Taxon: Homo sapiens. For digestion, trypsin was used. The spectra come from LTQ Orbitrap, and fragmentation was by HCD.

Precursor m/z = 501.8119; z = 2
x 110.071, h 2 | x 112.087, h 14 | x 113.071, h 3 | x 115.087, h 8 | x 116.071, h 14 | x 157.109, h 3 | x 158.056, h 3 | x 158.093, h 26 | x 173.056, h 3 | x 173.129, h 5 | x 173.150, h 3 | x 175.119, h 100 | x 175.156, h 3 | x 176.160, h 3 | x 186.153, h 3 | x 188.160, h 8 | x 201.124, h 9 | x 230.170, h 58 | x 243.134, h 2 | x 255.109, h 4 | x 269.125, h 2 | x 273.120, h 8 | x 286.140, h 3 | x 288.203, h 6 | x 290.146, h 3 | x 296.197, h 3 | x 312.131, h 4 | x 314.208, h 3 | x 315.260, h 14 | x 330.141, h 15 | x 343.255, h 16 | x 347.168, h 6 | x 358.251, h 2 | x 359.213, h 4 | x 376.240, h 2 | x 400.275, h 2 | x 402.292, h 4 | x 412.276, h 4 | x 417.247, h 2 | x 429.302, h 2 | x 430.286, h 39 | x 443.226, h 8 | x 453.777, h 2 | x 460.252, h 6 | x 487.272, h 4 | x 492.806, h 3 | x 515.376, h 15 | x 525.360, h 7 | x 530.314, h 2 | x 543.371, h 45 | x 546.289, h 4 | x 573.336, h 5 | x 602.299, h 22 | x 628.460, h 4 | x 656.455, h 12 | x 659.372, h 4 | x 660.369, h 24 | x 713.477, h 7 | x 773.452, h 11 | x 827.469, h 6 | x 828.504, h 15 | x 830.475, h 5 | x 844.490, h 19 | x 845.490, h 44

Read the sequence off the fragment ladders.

Precursor: m/z 501.8119; charge: 2+; neutral mass: 1001.609 Da.

Here is the y series, read from the C-terminus and starting from water plus a proton (19.018):
y1 175.119: +156.101 = R
y2 290.146: +115.027 = D
y3 347.168: +57.022 = G
y4 460.252: +113.084 = L/I
y5 573.336: +113.084 = L/I
y6 660.369: +87.033 = S
From the end of the y ladder to the whole peptide (MH+): 342.25 = L/I with the terminal +229.16

b ions, from the N-terminus, starting at a proton (1.007):
b1 343.255: +342.248 = L/I with the terminal +229.16
b2 430.286: +87.031 = S
b3 543.371: +113.085 = L/I
b4 656.455: +113.084 = L/I
b5 713.477: +57.022 = G
b6 828.504: +115.027 = D
Delta (MH+ - H2O - last b): 156.10 = R

The peptide assignment is [TMT6plex]-LSLIGDR, for which the calculated mass is 1001.607 Da. The steps do not tell L from I, so the letters chosen there are not shown by the ladders.

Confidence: 98%
Assigned peaks:
175.119 y1
230.170 cleaved tag
543.371 b3
430.286 b2
158.093 y1-NH3
660.369 y6
343.255 b1
330.141 y3-NH3
828.504 b6
515.376 a3
315.260 a1
112.087 imm R-NH3
656.455 b4
201.124 internal SL
273.120 y2-NH3
443.226 y4-NH3
525.360 b3-H2O
713.477 b5
347.168 y3
460.252 y4
573.336 y5
173.129 internal SL-CO
402.292 a2
412.276 b2-H2O
628.460 a4
296.197 internal SLI-H2O
492.806 parent-H2O²⁺
173.056 internal GD
286.140 internal IGD
314.208 internal SLI
157.109 y1-H2O
290.146 y2